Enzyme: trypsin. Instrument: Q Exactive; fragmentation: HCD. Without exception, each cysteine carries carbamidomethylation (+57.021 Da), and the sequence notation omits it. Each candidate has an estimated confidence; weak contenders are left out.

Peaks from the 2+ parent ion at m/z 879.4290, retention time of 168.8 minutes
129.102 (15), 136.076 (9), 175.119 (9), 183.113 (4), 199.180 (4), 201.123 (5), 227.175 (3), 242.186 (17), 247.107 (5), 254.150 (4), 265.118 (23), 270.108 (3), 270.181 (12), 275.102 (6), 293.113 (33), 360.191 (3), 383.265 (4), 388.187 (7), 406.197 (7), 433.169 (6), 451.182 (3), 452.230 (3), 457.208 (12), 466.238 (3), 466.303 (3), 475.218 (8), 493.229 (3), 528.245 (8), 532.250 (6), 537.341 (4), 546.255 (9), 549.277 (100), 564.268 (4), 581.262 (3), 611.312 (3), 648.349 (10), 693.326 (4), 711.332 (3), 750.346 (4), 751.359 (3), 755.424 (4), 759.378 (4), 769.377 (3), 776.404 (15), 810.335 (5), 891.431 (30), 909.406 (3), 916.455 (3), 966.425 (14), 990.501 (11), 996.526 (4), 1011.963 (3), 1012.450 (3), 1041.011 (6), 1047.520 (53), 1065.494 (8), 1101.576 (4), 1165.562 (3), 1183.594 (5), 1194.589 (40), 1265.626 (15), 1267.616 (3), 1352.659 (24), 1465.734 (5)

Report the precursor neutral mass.
1756.843 Da, from (m/z − 1.00728) × 2.

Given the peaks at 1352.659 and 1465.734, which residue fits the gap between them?
That is a gap of 113.075, so it matches leucine or isoleucine (L/I) (residue mass 113.084).

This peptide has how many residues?
The peptide has 15 residues.

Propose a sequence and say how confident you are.
EYLSAFGVDQVPYNR (99%)

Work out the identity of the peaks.
136.076: immonium Y; 175.119: y1; 183.113: int(LS-H2O); 201.123: int(LS); 265.118: a2; 275.102: b2-H2O; 293.113: b2; 360.191: int(VPY); 388.187: b3-H2O; 406.197: b3; 452.230: y3; 475.218: b4-H2O; 493.229: b4; 532.250: y4-NH3; 546.255: b5-H2O; 549.277: y4; 564.268: b5; 648.349: y5; 693.326: b6-H2O; 711.332: b6; 750.346: b7-H2O; 759.378: y6-NH3; 776.404: y6; 891.431: y7; 990.501: y8; 1047.520: y9; 1194.589: y10; 1265.626: y11; 1352.659: y12; 1465.734: y13

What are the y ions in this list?
y1, y3, y4, y5, y6, y7, y8, y9, y10, y11, y12 and y13.

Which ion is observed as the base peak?
Ion: y4. m/z: 549.277. Corresponds to the last 4 residues (PYNR), charge 1+.

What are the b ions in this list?
b2, b3, b4, b5 and b6.